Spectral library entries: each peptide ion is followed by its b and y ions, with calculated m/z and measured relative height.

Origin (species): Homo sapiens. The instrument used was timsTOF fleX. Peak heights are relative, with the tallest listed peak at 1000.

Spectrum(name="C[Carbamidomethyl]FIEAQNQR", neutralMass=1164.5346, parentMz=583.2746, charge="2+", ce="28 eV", peaks={308.1064: (317, "b2"), 417.2205: (430, "y3"), 421.1904: (400, "b3"), 545.2791: (1000, "y4"), 550.2330: (215, "b4"), 616.3162: (234, "y5"), 621.2701: (309, "b5"), 745.3588: (427, "y6"), 749.3287: (151, "b6"), 858.4428: (528, "y7"), 991.4302: (340, "b8"), 1005.5112: (344, "y8")})

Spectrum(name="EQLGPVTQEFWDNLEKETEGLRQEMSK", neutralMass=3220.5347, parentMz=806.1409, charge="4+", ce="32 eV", peaks={258.1085: (736, "b2"), 365.1853: (93, "y3"), 371.1925: (1000, "b3"), 428.2140: (698, "b4"), 589.7953: (465, "y10(2+)"), 624.3351: (659, "b6"), 725.3828: (419, "b7"), 839.4274: (78, "y14(2+)"), 896.4489: (589, "y15(2+)"), 1047.0021: (426, "y17(2+)"), 1120.5363: (504, "y18(2+)"), 1299.6107: (411, "y21(2+)"), 1307.6260: (372, "y11")})

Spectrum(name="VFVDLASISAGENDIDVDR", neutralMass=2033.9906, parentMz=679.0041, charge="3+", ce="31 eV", peaks={247.1441: (550, "b2"), 290.1459: (644, "y2"), 346.2125: (519, "b3"), 389.2143: (1000, "y3"), 461.2395: (562, "b4"), 504.2412: (387, "y4"), 516.7333: (262, "y9(2+)"), 552.2518: (525, "y10(2+)"), 574.3235: (413, "b5"), 595.7678: (706, "y11(2+)"), 617.3253: (444, "y5"), 645.3607: (431, "b6"), 652.3099: (450, "y12(2+)"), 695.8259: (425, "y13(2+)"), 731.3444: (413, "y14(2+)"), 732.3522: (544, "y6"), 732.3926: (962, "b7"), 845.4000: (387, "y16(2+)"), 845.4767: (275, "b8"), 846.3952: (275, "y7"), 894.9341: (419, "y17(2+)"), 975.4378: (156, "y8"), 1032.4592: (506, "y9"), 1060.5674: (231, "b11"), 1103.4963: (269, "y10"), 1190.5284: (387, "y11"), 1689.7926: (156, "y16")})

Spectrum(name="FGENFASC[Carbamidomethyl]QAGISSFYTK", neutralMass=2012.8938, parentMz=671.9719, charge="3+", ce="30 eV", peaks={423.2238: (642, "y7(2+)"), 448.1827: (285, "b4"), 595.2511: (504, "b5"), 631.2977: (1000, "y11(2+)"), 645.3243: (382, "y5"), 666.2882: (553, "b6"), 732.3563: (846, "y6"), 753.3203: (797, "b7"), 845.4404: (187, "y7"), 902.4618: (683, "y8"), 913.3509: (561, "b8"), 1101.5575: (89, "y10"), 1169.4680: (650, "b11")})

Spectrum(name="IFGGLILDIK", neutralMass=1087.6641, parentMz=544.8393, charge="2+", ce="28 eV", peaks={260.1969: (364, "y2"), 261.1598: (185, "b2"), 318.1812: (371, "b3"), 488.2867: (490, "b5"), 488.3079: (424, "y4"), 601.3708: (66, "b6"), 601.3920: (517, "y5"), 714.4549: (649, "b7"), 771.4975: (391, "y7"), 828.5189: (1000, "y8"), 829.4818: (351, "b8"), 975.5873: (616, "y9")})

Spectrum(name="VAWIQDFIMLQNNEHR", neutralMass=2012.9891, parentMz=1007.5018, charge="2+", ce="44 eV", peaks={441.2205: (572, "y3"), 470.2762: (609, "b4"), 598.3348: (420, "b5"), 669.3063: (1000, "y5"), 713.3617: (159, "b6"), 797.3649: (558, "y6"), 860.4301: (203, "b7"), 910.4490: (326, "y7"), 973.5142: (326, "b8"), 1041.4894: (333, "y8"), 1104.5547: (80, "b9"), 1154.5735: (319, "y9"), 1217.6387: (413, "b10"), 1345.6973: (355, "b11"), 1416.6688: (188, "y11"), 1544.7274: (101, "y12")})

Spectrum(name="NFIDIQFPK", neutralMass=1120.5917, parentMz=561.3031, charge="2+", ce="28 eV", peaks={244.1656: (347, "y2"), 262.1186: (803, "b2"), 375.2027: (497, "b3"), 391.2340: (490, "y3"), 490.2296: (469, "b4"), 519.2925: (211, "y4"), 603.3137: (428, "b5"), 632.3766: (422, "y5"), 731.3723: (279, "b6"), 747.4036: (1000, "y6"), 860.4876: (905, "y7"), 878.4407: (170, "b7"), 975.4935: (292, "b8"), 1007.5560: (401, "y8")})

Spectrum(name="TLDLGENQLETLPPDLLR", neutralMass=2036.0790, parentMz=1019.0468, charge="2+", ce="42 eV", peaks={288.2030: (10, "y2"), 330.1660: (30, "b3"), 401.2871: (19, "y3"), 443.2500: (38, "b4"), 500.2715: (16, "b5"), 516.3140: (14, "y4"), 613.3668: (44, "y5"), 629.3141: (36, "b6"), 710.4196: (1000, "y6"), 743.3570: (14, "b7"), 823.5036: (102, "y7"), 871.4156: (45, "b8"), 924.5513: (77, "y8"), 984.4996: (46, "b9"), 1053.5939: (53, "y9"), 1113.5422: (52, "b10"), 1166.6780: (37, "y10"), 1214.5900: (41, "b11"), 1294.7366: (29, "y11"), 1327.6740: (120, "b12"), 1408.7794: (13, "y12"), 1424.7268: (7, "b13"), 1521.7795: (6, "b14"), 1537.8220: (13, "y13"), 1594.8435: (5, "y14"), 1636.8065: (4, "b15")})

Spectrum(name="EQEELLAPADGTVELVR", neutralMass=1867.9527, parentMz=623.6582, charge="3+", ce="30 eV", peaks={516.1936: (391, "b4"), 516.3140: (464, "y4"), 528.7878: (1000, "y10(2+)"), 615.3824: (239, "y5"), 629.2777: (427, "b5"), 716.4301: (493, "y6"), 742.3618: (72, "b6"), 773.4516: (522, "y7"), 813.3989: (515, "b7"), 870.4623: (449, "y16(2+)"), 888.4785: (623, "y8"), 959.5156: (442, "y9"), 1056.5684: (196, "y10")})

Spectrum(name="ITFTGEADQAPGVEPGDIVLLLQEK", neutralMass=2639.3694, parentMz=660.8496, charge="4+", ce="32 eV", peaks={404.2140: (727, "y3"), 517.2980: (842, "y4"), 630.3821: (905, "y5"), 743.4662: (632, "y6"), 803.9562: (1000, "y15(2+)"), 1070.6456: (337, "y9"), 1224.7198: (789, "y11")})

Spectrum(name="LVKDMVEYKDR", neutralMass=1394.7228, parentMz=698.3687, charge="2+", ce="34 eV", peaks={290.1459: (325, "y2"), 341.2547: (260, "b3"), 418.2408: (270, "y3"), 456.2816: (535, "b4"), 581.3042: (505, "y4"), 587.3221: (495, "b5"), 686.3906: (55, "b6"), 710.3468: (1000, "y5"), 809.4152: (690, "y6"), 815.4332: (230, "b7"), 940.4557: (310, "y7"), 978.4965: (260, "b8"), 1055.4827: (890, "y8"), 1106.5914: (155, "b9"), 1183.5776: (465, "y9"), 1221.6184: (280, "b10"), 1282.6460: (50, "y10")})

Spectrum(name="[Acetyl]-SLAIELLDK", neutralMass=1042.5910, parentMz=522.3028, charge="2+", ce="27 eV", peaks={243.1339: (322, "b2"), 314.1711: (690, "b3"), 375.2238: (690, "y3"), 488.3079: (1000, "y4"), 617.3505: (369, "y5"), 801.4716: (976, "y7")})

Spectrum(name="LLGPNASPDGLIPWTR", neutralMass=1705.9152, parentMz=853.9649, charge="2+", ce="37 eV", peaks={462.2459: (407, "y3"), 495.2926: (305, "b5"), 559.2987: (1000, "y4"), 566.3297: (599, "b6"), 653.3617: (305, "b7"), 672.3828: (521, "y5"), 785.4669: (497, "y6"), 842.4883: (245, "y7"), 865.4414: (317, "b9"), 922.4629: (162, "b10"), 1035.5470: (281, "b11"), 1054.5680: (916, "y9"), 1141.6000: (395, "y10"), 1148.6310: (407, "b12"), 1212.6372: (623, "y11"), 1423.7328: (270, "y13"), 1480.7543: (299, "y14")})